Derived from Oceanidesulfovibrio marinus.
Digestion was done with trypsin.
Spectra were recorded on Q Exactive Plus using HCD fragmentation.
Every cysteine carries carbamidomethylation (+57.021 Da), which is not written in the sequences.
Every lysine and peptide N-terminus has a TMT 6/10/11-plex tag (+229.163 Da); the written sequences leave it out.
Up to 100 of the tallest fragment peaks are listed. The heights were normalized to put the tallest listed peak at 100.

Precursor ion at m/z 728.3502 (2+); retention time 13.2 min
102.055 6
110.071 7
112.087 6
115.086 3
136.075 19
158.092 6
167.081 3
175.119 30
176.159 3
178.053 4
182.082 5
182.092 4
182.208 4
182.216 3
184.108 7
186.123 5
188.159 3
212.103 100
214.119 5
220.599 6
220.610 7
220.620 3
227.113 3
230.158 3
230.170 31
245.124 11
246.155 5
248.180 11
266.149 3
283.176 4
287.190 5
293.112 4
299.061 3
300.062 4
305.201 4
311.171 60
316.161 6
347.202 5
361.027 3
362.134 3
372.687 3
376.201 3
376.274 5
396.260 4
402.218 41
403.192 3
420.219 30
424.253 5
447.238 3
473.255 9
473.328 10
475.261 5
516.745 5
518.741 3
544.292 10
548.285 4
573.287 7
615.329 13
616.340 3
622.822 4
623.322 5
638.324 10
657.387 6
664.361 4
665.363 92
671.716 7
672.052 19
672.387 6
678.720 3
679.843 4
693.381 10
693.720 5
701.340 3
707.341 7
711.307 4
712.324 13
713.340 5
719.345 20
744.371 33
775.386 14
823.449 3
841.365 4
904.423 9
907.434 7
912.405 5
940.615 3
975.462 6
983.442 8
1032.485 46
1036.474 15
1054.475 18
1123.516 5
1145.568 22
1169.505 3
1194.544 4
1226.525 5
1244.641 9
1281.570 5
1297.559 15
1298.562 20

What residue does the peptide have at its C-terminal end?
The residue is arginine (R).

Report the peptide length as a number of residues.
Peptide length = 12 residues.

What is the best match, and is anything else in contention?
GDAAAEYESASR (99%)

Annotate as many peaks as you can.
b2 402.218 | b6 744.371 | tag ion 230.170 | y1 175.119 | y4 420.219 | prec-H2O 2+ 719.345 | Imm-Y 136.075 | y10 1054.475 | b8 1036.474 | b5 615.329 | y6 712.324 | y2-NH3 245.124 | b4 544.292 | b3 473.255 | y9 983.442 | b7 907.434 | y1-NH3 158.092 | y3-NH3 316.161 | Imm-R-NH3 112.087 | Imm-E 102.055 | b11 1281.570 | b1 287.190 | internal AAA 214.119 | b9 1123.516 | y8 912.405 | y7 841.365 | b10 1194.544 | y4-NH3 403.192 | y11 1169.505 | y10-H2O 2+ 518.741

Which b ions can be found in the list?
b1, b2, b3, b4, b5, b6, b7, b8, b9, b10 and b11.

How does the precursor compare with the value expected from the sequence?
Calculated m/z: 728.3493; error: +1.2 ppm.